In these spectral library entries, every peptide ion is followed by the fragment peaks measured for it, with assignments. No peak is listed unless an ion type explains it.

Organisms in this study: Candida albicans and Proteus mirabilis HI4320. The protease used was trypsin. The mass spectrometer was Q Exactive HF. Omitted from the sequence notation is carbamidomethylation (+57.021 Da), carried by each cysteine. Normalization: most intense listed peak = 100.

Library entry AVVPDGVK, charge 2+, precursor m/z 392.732
129.102 19 y1-H2O
130.087 11 y1-NH3
143.118 100 a2
147.113 20 y1
171.113 53 b2
185.093 3 int. PD-CO
213.087 13 int. PD
246.182 4 y2
270.108 38 int. PDG
303.202 32 y3
369.177 23 int. VPDG
418.228 13 y4
497.276 4 y5-H2O
515.282 57 y5
614.350 21 y6
Assignment confidence: 99%

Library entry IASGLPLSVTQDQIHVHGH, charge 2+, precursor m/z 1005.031
156.077 37 y1
157.134 15 a2
183.149 66 int. LP-CO
185.129 30 b2
195.088 26 y2-H2O
198.087 28 int. ASG-H2O
211.144 48 int. LP
213.099 58 y2
216.098 21 int. ASG
242.150 9 int. QI
258.145 49 int. SGL
280.166 39 int. PLS-H2O
298.177 41 int. PLS
301.187 76 a4
311.172 36 b4-H2O
329.182 100 b4
350.157 69 y3
397.245 32 int. PLSV
414.271 52 a5
442.264 19 b5
449.225 31 y4
511.325 9 a6
539.317 10 b6
586.284 84 y5
699.369 15 y6
810.402 18 y7-NH3
827.433 15 y7
942.453 23 y8
1053.492 10 y9-NH3
1070.504 10 y9
1171.562 42 y10
1270.628 15 y11
1357.665 27 y12
1567.804 54 y14
1568.808 57 y14 M+1
Assignment confidence: 99%

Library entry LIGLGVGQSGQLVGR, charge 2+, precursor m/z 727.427
129.102 37 int. GV-CO
143.118 21 int. IG-CO
157.097 9 int. GV
158.093 12 y1-NH3
171.113 29 int. IG
175.119 41 y1
199.180 98 a2
227.175 48 b2
228.134 37 int. GLG
232.140 37 y2
284.198 63 b3
327.203 22 int. GLGV
331.210 17 y3
386.205 8 int. SGQL
444.292 12 y4
629.370 21 y6
716.406 48 y7
844.459 9 y8
901.483 100 y9
1000.547 25 y10
1057.573 61 y11
1227.686 38 y13
Assignment confidence: 99%